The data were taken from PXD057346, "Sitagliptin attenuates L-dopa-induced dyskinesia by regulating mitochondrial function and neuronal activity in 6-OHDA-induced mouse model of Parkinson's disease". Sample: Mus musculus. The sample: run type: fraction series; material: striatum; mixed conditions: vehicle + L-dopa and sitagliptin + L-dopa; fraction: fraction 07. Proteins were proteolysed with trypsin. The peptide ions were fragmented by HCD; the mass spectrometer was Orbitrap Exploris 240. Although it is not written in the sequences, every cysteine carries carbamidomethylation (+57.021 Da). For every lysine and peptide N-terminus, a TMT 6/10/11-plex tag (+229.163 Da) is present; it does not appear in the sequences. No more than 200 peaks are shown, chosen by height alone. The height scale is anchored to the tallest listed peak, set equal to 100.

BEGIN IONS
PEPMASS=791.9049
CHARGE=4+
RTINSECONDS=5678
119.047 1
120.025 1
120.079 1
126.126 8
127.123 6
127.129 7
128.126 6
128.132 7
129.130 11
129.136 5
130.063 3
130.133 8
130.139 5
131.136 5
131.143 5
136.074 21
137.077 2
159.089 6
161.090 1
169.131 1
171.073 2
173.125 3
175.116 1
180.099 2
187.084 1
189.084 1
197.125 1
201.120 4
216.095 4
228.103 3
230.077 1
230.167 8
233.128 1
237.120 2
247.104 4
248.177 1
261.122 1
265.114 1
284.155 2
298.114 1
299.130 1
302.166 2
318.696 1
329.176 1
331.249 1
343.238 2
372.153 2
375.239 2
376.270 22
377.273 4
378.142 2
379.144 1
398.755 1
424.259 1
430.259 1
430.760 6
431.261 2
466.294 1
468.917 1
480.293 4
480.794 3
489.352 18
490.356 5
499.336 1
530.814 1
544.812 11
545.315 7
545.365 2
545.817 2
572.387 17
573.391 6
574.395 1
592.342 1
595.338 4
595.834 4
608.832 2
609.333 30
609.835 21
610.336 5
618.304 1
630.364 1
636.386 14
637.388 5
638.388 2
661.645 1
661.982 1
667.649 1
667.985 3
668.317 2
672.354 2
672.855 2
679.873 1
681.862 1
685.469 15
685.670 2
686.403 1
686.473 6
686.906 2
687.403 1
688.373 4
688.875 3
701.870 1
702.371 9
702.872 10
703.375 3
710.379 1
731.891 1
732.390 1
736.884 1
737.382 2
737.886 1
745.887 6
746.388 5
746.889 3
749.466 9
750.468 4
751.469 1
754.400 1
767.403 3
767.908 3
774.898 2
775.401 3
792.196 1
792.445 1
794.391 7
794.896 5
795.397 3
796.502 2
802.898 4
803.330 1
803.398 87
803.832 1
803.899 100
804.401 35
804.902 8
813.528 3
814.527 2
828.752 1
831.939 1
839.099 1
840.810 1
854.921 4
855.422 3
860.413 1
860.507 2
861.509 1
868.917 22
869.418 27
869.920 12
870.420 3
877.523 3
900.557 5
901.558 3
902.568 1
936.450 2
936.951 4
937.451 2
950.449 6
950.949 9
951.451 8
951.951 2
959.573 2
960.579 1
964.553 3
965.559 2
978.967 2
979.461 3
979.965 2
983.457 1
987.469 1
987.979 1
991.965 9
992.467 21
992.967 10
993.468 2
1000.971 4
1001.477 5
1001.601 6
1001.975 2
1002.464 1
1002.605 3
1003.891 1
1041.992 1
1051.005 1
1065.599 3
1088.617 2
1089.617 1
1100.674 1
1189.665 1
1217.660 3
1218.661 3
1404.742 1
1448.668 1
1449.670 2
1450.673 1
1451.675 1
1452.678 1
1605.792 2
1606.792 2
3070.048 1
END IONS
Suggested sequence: GKSEVEEWSDMYTVTSQLM[+15.9949]LK
ID confidence: very high
Modified residues: oxidation on M19
Monoisotopic mass: 3163.6390 Da
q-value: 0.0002
From protein: Cell adhesion molecule 1 (Cadm1, Q8R5M8)
Location: 191-211
Taxon: Mus musculus
Neutral mass: 3163.590 Da
Annotation: 126.126 = reporter ion | 127.123 = reporter ion | 127.129 = reporter ion | 128.126 = reporter ion | 128.132 = reporter ion | 129.130 = reporter ion | 129.136 = reporter ion | 130.133 = reporter ion | 130.139 = reporter ion | 131.136 = reporter ion | 131.143 = reporter ion | 136.074 = Y immonium | 137.077 = Y immonium iso1 | 159.089 = W immonium | 161.090 = internal TS-CO | 171.073 = internal TS-H2O | 173.125 = internal TV-CO | 189.084 = internal TS | 201.120 = internal TV | 216.095 = internal SQ | 230.167 = cleaved tag | 233.128 = internal LM[+15.9949]-CO | 237.120 = internal YT-CO | 247.104 = internal YT-H2O | 261.122 = internal LM[+15.9949] | 265.114 = internal YT | 284.155 = internal TVT-H2O | 302.166 = internal TVT | 318.696 = y3^2 | 329.176 = internal SQL | 343.238 = y4-CH4SO^2 | 375.239 = y4^2 | 376.270 = y1 | 377.273 = y1 iso1 | 430.760 = b4^2 | 431.261 = b4^2 iso1 | 480.293 = b5^2 | 480.794 = b5^2 iso1 | 489.352 = y2 | 490.356 = y2 iso1 | 544.812 = b6^2 | 545.315 = b6^2 iso1 | 545.817 = b6^2 iso2 | 572.387 = y3-CH4SO | 573.391 = y3-CH4SO iso1 | 574.395 = y3-CH4SO iso2 | 609.333 = b7^2 | 609.835 = b7^2 iso1 | 610.336 = b7^2 iso2 | 636.386 = y3 | 637.388 = y3 iso1 | 638.388 = y3 iso2 | 685.469 = y4-CH4SO | 686.473 = y4-CH4SO iso1 | 702.371 = b8^2 | 702.872 = b8^2 iso1 | 703.375 = b8^2 iso2 | 736.884 = b9-H2O^2 | 737.382 = b9-H2O^2 iso1 | 737.886 = b9-H2O^2 iso2 | 745.887 = b9^2 | 746.388 = b9^2 iso1 | 746.889 = b9^2 iso2 | 749.466 = y4 | 750.468 = y4 iso1 | 751.469 = y4 iso2 | 794.391 = b10-H2O^2 | 794.896 = b10-H2O^2 iso1 | 795.397 = b10-H2O^2 iso2 | 803.398 = b10^2 | 803.899 = b10^2 iso1 | 804.401 = b10^2 iso2 | 804.902 = b10^2 iso3 | 813.528 = y5-CH4SO | 814.527 = y5-CH4SO iso1 | 860.413 = b11-NH3^2 | 860.507 = b4 | 861.509 = b4 iso1 | 868.917 = b11^2 | 869.418 = b11^2 iso1 | 869.920 = b11^2 iso2 | 870.420 = b11^2 iso3 | 877.523 = y5 | 900.557 = y6-CH4SO | 901.558 = y6-CH4SO iso1 | 902.568 = y6-CH4SO iso2 | 950.449 = b12^2 | 950.949 = b12^2 iso1 | 951.451 = b12^2 iso2 | 951.951 = b12^2 iso3 | 959.573 = b5 | 960.579 = b5 iso1 | 964.553 = y6 | 965.559 = y6 iso1 | 991.965 = b13-H2O^2 | 992.467 = b13-NH3^2 | 992.967 = b13-NH3^2 iso1 | 993.468 = b13-NH3^2 iso2 | 1000.971 = b13^2 | 1001.477 = b13^2 iso1 | 1001.601 = y7-CH4SO | 1001.975 = b13^2 iso2 | 1002.605 = y7-CH4SO iso1 | 1041.992 = b14-NH3^2 | 1065.599 = y7 | 1088.617 = b6 | 1089.617 = b6 iso1 | 1100.674 = y8-CH4SO | 1189.665 = a7 | 1217.660 = b7 | 1218.661 = b7 iso1 | 1605.792 = b10 | 1606.792 = b10 iso1